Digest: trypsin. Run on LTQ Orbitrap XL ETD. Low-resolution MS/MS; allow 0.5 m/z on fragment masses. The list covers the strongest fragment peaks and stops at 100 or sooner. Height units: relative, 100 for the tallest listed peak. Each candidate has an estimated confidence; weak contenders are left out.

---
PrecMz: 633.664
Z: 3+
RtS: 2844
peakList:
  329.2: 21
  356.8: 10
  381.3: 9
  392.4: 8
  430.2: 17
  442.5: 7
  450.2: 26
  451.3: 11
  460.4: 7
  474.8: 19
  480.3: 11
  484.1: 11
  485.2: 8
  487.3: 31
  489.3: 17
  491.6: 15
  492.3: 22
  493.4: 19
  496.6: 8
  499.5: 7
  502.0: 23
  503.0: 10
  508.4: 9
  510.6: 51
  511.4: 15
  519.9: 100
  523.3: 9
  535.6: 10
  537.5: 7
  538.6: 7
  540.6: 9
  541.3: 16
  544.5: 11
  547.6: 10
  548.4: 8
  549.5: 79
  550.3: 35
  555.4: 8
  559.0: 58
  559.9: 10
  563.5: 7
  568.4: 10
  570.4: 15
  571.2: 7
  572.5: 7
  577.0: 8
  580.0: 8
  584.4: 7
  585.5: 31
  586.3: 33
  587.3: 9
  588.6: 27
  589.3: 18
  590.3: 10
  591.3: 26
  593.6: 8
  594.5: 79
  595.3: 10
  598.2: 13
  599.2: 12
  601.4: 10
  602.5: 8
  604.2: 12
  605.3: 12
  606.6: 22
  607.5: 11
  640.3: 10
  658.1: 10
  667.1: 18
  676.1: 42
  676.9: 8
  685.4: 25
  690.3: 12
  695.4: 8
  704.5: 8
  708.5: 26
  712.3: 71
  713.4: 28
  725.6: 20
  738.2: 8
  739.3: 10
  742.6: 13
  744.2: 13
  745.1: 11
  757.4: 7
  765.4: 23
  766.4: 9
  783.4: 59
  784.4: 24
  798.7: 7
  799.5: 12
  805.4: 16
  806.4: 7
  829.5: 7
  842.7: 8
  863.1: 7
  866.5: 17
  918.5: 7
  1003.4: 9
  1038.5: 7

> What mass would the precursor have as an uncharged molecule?
Taking the proton mass 1.00728 off the m/z and then multiplying by 3 gives 1897.970 Da.

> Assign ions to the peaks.
450.2 y_3, 451.3 y_3 isotope, 499.5 y_8^2, 549.5 y_4, 550.3 y_4 isotope, 559.0 b_11^2, 585.5 b_12-H2O^2, 594.5 b_12^2, 676.1 b_13^2, 690.3 b_7, 712.3 y_5, 713.4 y_5 isotope, 725.6 b_14^2, 783.4 y_6, 784.4 y_6 isotope, 805.4 b_8, 806.4 b_8 isotope, 863.1 b_16^2, 1003.4 b_10

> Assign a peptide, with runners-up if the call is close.
TPVAHIADPTLAYVM(+15.99)QR 99%